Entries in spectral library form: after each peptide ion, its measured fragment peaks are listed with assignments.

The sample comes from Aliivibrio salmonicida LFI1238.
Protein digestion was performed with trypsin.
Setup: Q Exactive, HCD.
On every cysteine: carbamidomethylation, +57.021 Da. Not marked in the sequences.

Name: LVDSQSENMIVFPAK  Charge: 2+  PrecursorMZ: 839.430
<pre>
mz[315.203]=100.00 y3
mz[185.165]=91.50 a2
mz[200.139]=64.79 y2-18
mz[462.271]=56.54 y4
mz[213.160]=35.35 b2
mz[147.113]=31.93 y1
mz[129.102]=28.91 y1-18
mz[228.134]=23.02
mz[328.187]=19.21 b3
mz[120.081]=17.85 F immonium
mz[136.076]=16.65
mz[1135.582]=16.53 y10
mz[218.150]=15.44 y2
mz[561.340]=15.23 y5
mz[130.086]=14.54 y1-17
mz[227.103]=12.37
mz[331.125]=11.94 int DSQ
mz[203.066]=11.49 int DS
mz[130.050]=10.84
mz[216.098]=10.75 int SQ
mz[183.113]=10.45
mz[169.097]=10.44 int PA
mz[141.102]=10.10 int PA-28
mz[147.076]=9.91
mz[155.118]=9.87
mz[313.114]=9.68 int DSQ-18
mz[674.423]=9.05 y6
mz[175.119]=8.87
mz[575.248]=8.38
mz[260.197]=7.87
mz[245.128]=6.75 int FP
mz[1466.704]=6.72 y13 M+1
mz[201.123]=6.51 y2-17
mz[919.509]=6.42 y8
mz[258.108]=6.40
mz[1465.696]=6.40 y13
mz[215.103]=6.07 int VD
mz[674.316]=6.00
mz[359.175]=5.78 int NMI
mz[1046.590]=5.62
</pre>
Match confidence: 99%

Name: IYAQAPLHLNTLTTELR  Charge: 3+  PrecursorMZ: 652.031
<pre>
mz[136.076]=100.00 Y immonium
mz[249.159]=99.56 a2
mz[277.154]=36.60 b2
mz[947.515]=34.42 y8
mz[1060.598]=30.57 y9
mz[704.401]=27.81 y12^2+
mz[839.466]=27.08 y15^2+
mz[599.333]=24.63 y10^2+
mz[288.203]=22.81 y2
mz[200.103]=21.64 int AQ
mz[338.146]=21.57
mz[739.919]=21.19 y13^2+
mz[872.450]=20.00
mz[725.382]=19.89
mz[201.123]=19.04
mz[175.119]=18.55 y1
mz[1197.659]=16.78 y10
mz[283.103]=16.72
mz[619.340]=15.62 y5
mz[638.342]=15.22
mz[234.145]=14.79
mz[1407.794]=14.58 y12
mz[595.789]=12.62
mz[642.805]=12.39
mz[207.113]=12.27 int YA-28
mz[795.438]=11.96 y14-17^2+
mz[229.118]=11.38
mz[251.150]=11.24 int LH
mz[226.082]=11.04
mz[147.113]=10.95
mz[321.119]=10.84
mz[183.149]=10.74
mz[687.848]=10.73
mz[732.424]=10.48 y6
mz[271.140]=10.46 int AQA
mz[235.108]=9.79 int YA
mz[173.128]=9.29
mz[833.471]=9.11 y7
mz[491.283]=8.99
mz[971.541]=8.32
</pre>
Match confidence: 99%

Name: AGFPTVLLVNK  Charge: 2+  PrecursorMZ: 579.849
<pre>
mz[120.081]=100.00 F immonium
mz[86.097]=70.61 L/I immonium
mz[442.284]=15.61 y8^2+
mz[129.102]=13.49 y1-18
mz[171.113]=13.46 int PT-28
mz[136.076]=13.10
mz[200.103]=11.30
mz[175.119]=10.32
mz[143.118]=9.50
mz[199.108]=9.43 int PT
mz[261.156]=8.91 y2
mz[84.081]=8.42 K-17 immonium
mz[226.119]=8.40
mz[147.113]=7.68 y1
mz[185.165]=7.61
mz[883.562]=7.15 y8
mz[411.260]=6.52 int PTVL
mz[786.509]=6.21 y7
mz[685.460]=6.20 y6
mz[155.081]=5.98
mz[181.097]=5.76 int PT-18
mz[84.045]=5.53
mz[586.392]=5.47 y5
mz[110.072]=5.44
mz[360.224]=5.42 y3
mz[101.071]=5.22 a2
mz[298.176]=5.07 int PTV
mz[551.293]=5.07
mz[127.087]=5.02
mz[89.071]=4.76
mz[280.166]=4.66 int PTV-18
mz[473.308]=4.58 y4
mz[299.171]=4.21
mz[199.144]=4.05
mz[130.086]=3.95 y1-17
mz[771.380]=3.94
mz[199.181]=3.92
mz[201.123]=3.88 int TV
mz[183.077]=3.83
mz[169.097]=3.77
</pre>
Match confidence: 99%

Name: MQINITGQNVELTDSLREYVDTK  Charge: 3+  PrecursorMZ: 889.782
<pre>
mz[260.106]=100.00 b2
mz[248.160]=55.76 y2
mz[228.134]=28.83 int IN
mz[1041.521]=22.18
mz[243.080]=21.70 b2-17
mz[1034.514]=21.23 y18^2+
mz[1568.781]=16.72 y13
mz[1105.519]=15.50
mz[373.190]=15.00 b3
mz[1110.580]=14.81 y9
mz[363.187]=13.34 y3
mz[1326.654]=12.87 y11
mz[200.139]=12.70 int IN-28
mz[983.990]=12.16 y17^2+
mz[1439.739]=11.95 y12
mz[487.234]=11.29 b4
mz[1820.867]=8.67
mz[1148.077]=8.64 y20^2+
mz[917.349]=7.41
mz[230.150]=7.20 y2-18
mz[1204.613]=7.06 y21^2+
mz[339.166]=6.91
mz[1225.606]=6.87 y10
mz[1321.631]=6.57
mz[470.207]=6.52 b4-17
mz[341.218]=6.29 int INI
mz[625.744]=6.16
mz[500.247]=5.96
mz[863.426]=5.83
mz[1250.482]=5.54
mz[600.317]=5.52 b5
mz[215.139]=5.49 int IT
mz[401.178]=5.37 int TGQN
mz[1091.055]=5.31 y19^2+
mz[462.256]=5.11 y4
mz[1668.853]=5.09
mz[1079.499]=5.04
mz[1719.822]=4.90
mz[1026.005]=4.89 y18-17^2+
mz[891.951]=4.88
</pre>
Match confidence: 99%

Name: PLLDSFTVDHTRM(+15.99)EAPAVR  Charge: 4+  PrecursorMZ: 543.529
<pre>
mz[183.149]=100.00 a2
mz[199.180]=63.72
mz[560.304]=56.35 y10-64^2+
mz[211.144]=49.56 b2
mz[860.446]=47.09
mz[157.133]=46.29
mz[717.875]=42.38 y13-64^2+
mz[617.818]=41.77 y11-64^2+
mz[175.119]=36.89 y1
mz[185.128]=36.69
mz[592.304]=31.47 y10^2+
mz[442.277]=30.52 y4
mz[892.438]=28.78 y16-64^2+
mz[704.357]=27.88
mz[749.874]=26.12 y13^2+
mz[834.925]=25.88 y15-64^2+
mz[667.351]=25.46 y12-64^2+
mz[900.514]=25.27
mz[229.118]=24.60
mz[227.175]=23.30
mz[574.319]=21.92
mz[649.816]=21.47 y11^2+
mz[256.165]=20.89
mz[699.852]=19.04 y12^2+ M+1
mz[201.123]=18.24
mz[758.440]=17.61
mz[829.478]=16.99
mz[513.315]=16.16 y5
mz[207.113]=15.75
mz[687.402]=15.62
mz[924.438]=14.53 y16^2+
mz[858.451]=14.27
mz[439.254]=14.14 b4
mz[866.925]=13.85 y15^2+
mz[699.349]=12.65 y12^2+
mz[316.150]=11.98 int LDS
mz[214.118]=11.91
mz[491.775]=11.83
mz[203.121]=10.99
mz[327.202]=10.81
</pre>
Match confidence: 99%